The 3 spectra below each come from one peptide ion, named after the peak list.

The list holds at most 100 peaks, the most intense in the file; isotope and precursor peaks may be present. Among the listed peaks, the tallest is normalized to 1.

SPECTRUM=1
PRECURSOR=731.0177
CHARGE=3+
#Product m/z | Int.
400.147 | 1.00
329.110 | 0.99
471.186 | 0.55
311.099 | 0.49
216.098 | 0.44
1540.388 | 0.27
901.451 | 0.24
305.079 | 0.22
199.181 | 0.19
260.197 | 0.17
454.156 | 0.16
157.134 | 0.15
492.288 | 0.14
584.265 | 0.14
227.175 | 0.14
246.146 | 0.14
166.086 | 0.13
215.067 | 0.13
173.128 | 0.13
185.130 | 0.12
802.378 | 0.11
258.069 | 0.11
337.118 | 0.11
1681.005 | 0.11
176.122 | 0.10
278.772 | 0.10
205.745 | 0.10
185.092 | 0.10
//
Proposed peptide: [+27.9949]-DANAALLSQYSQVM[+15.9949]YTMLK 0.85
Mass error: -1.1 ppm
Matched intensity: 76%
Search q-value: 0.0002
Observed mass: 2190.031 Da
Peak labels: 157.134: int. AL-CO, 185.130: int. AL, 199.181: int. LL-CO, 215.067: b2, 216.098: int. SQ, 227.175: int. LL, 260.197: y2, 311.099: b3-H2O, 329.110: b3, 400.147: b4, 454.156: b5-NH3, 471.186: b5, 492.288: y4, 584.265: b6, 802.378: y6, 901.451: y7

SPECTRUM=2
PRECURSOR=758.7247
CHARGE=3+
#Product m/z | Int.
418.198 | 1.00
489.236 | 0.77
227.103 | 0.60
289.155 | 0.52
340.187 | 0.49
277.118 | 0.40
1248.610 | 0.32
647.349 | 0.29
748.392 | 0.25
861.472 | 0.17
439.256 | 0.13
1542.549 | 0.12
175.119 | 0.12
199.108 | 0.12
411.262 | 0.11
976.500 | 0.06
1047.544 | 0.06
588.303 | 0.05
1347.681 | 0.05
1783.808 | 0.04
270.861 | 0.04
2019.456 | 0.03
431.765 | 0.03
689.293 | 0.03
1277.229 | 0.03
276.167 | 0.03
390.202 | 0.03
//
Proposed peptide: [+27.9949]-IFEAVPELVGGSADLTGSNLTR 0.90
Mass error: -0.7 ppm
Matched intensity: 93%
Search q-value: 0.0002
Observed mass: 2273.152 Da
Peak labels: 175.119: y1, 199.108: int. PE-CO, 227.103: int. PE, 276.167: y2, 277.118: int. FE, 289.155: b2, 340.187: int. PEL, 390.202: a3, 418.198: b3, 439.256: int. VPEL, 489.236: b4, 588.303: b5, 647.349: y6, 748.392: y7, 861.472: y8, 976.500: y9, 1047.544: y10, 1248.610: y13, 1347.681: y14

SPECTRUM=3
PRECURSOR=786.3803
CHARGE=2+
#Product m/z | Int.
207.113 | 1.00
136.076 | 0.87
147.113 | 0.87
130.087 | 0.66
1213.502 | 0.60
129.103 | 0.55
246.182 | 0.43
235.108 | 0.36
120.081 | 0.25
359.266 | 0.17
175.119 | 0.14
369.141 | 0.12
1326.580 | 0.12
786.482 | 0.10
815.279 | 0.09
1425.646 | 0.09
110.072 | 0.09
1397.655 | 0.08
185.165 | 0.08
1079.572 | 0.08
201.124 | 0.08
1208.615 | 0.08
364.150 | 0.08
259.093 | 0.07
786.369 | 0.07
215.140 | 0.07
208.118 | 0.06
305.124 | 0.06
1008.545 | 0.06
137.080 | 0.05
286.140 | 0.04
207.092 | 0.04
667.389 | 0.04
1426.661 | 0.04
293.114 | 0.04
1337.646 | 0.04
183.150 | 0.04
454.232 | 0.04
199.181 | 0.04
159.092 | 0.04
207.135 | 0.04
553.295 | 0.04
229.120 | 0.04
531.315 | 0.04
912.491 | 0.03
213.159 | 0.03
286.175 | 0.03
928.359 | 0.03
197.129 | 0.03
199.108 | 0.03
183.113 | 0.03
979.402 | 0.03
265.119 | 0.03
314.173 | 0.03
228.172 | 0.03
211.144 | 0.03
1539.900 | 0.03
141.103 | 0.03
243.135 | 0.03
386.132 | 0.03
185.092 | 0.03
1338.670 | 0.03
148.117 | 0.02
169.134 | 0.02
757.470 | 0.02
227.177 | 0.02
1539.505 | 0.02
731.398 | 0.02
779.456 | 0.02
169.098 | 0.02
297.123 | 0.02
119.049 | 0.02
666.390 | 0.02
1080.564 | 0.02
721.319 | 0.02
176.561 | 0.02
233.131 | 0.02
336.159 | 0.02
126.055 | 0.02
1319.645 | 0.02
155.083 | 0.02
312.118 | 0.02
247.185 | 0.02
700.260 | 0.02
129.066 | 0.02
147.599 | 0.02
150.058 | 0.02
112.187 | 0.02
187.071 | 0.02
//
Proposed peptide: AYEEANDLLGDIVK + a sodium ion in place of a proton (+21.982 Da) (site open) 0.90
Observed mass: 1570.746 Da
Peak labels: 129.103: y1-H2O, 130.087: y1-NH3, 136.076: Y immonium, 137.080: Y immonium 13C, 147.113: y1, 148.117: y1 13C, 185.165: int. IV-CO, 199.181: int. LL-CO, 201.124: int. DI-CO, 207.113: a2, 208.118: a2 13C, 213.159: int. IV, 227.177: int. LL, 228.172: y2-H2O, 229.120: int. DI, 235.108: b2, 246.182: y2, 247.185: y2 13C, 259.093: int. EE, 265.119: int. YE-CO, 286.140: int. LGD, 293.114: int. YE, 336.159: a3, 359.266: y3, 364.150: b3, 531.315: y5, 815.279: b7, 928.359: b8, 1008.545: y9, 1079.572: y10, 1208.615: y11, 1213.502: b11, 1319.645: y12-H2O, 1326.580: b12, 1337.646: y12, 1397.655: a13, 1425.646: b13, 1426.661: b13 13C

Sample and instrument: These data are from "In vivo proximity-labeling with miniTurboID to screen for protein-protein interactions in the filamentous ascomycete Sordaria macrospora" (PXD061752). Sample organism: Sordaria macrospora. Proximity labeling (BioID) with a smaller miniTurboID biotin ligase was tested in the filamentous fungus Sordaria macrospora, using the STRIPAK interactor SCI1 as bait. Strains expressing SCI1-TurboID, SCI1-miniTurboID (complementing a sci1 deletion) or free TurboID (control) were grown in three biological replicates, and biotinylated proteins were enriched and identified by label-free LC-MS. Protein digestion was performed with trypsin. Measurements were performed with Q Exactive HF as the instrument. The peak lists were processed by MaxQuant, which moves fragments of known charge to their 1+ m/z.